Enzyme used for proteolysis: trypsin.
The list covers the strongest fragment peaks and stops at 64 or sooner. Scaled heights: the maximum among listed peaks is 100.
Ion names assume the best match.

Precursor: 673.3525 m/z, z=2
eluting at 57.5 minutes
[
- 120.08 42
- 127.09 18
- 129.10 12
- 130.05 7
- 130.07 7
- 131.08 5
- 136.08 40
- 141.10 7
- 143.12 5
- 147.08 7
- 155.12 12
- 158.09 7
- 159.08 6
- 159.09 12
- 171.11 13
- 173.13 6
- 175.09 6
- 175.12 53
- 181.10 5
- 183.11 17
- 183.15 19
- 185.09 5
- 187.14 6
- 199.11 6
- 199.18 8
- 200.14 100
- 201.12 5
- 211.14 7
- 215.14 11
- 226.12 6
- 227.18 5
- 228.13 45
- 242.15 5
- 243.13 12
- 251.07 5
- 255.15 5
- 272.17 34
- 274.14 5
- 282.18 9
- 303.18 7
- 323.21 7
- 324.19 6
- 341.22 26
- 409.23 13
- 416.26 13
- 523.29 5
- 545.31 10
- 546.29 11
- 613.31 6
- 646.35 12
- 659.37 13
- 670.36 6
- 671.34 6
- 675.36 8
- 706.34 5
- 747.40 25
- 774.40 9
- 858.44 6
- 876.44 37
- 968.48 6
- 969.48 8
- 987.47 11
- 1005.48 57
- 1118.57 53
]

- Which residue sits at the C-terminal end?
  R (arginine).

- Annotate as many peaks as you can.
  y1+ at 175.12, y2+ at 303.18, y3+ at 416.26, y4+ at 545.31, y5+ at 646.35, y6+ at 747.40, y7+ at 876.44, y8+ at 1005.48, y9+ at 1118.57, b2+ at 228.13, b3+ at 341.22, y1-NH3+ at 158.09, y8-H2O+ at 987.47, b3-H2O+ at 323.21, b3-NH3+ at 324.19, a2+ at 200.14, int(LL-CO) at 199.18, int(LE-CO) at 215.14, int(LL) at 227.18, int(LQ) at 242.15, int(LE) at 243.13

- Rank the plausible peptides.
  NLLEETTELQR
ID confidence: 99%